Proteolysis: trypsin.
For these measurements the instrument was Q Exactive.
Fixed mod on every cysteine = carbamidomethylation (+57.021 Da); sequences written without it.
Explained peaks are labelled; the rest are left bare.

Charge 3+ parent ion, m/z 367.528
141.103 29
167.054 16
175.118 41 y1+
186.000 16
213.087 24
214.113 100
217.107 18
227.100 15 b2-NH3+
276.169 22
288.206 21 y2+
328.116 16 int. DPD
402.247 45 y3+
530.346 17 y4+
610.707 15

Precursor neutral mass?
The m/z less the proton mass (1.00728), all multiplied by 3, is 1099.562 Da.

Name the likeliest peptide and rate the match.
KDPDDKNIR
Confidence: 0.99

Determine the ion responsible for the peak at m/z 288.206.
m/z 288.206 corresponds to y2+, i.e. the last 2 residues (IR), charge 1+.

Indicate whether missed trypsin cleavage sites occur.
2 skipped, after K1 and K6.